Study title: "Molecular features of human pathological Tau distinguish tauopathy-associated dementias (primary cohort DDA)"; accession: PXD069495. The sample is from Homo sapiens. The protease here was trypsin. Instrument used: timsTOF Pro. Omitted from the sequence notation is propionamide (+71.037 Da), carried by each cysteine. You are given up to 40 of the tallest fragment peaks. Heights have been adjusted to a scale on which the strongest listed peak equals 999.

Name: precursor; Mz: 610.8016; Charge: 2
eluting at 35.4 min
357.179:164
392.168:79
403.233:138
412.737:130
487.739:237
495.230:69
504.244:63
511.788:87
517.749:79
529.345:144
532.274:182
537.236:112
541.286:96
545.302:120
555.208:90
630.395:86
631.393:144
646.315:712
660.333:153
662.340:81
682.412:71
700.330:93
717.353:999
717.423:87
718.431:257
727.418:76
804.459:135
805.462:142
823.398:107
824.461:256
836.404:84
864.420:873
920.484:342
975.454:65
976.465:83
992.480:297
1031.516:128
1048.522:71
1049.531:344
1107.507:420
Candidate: IDQFANEVER [near certain]
Modifications: none
Elemental formula: C52H81N15O19
Precursor error: +4.4 ppm
Matched intensity: 54%
Bonds covered: 7 of 9
Measured neutral mass: 1219.589 Da
Stretches of unproven order: V8-R10
Matched peaks:
| m/z | ion |
|---|---|
| 403.233 | y3 +VER |
| 532.274 | y4 +E |
| 646.315 | y5 +N |
| 717.353 | y6 +A |
| 864.420 | y7 +F |
| 992.480 | y8 +Q |
| 1107.507 | y9 +D |
| 357.179 | b3 +IDQ |
| 504.244 | b4 +F |
| 700.330 | y6-NH3 |
| 975.454 | y8-NH3 |
| 487.739 | y8-H2O(2+) |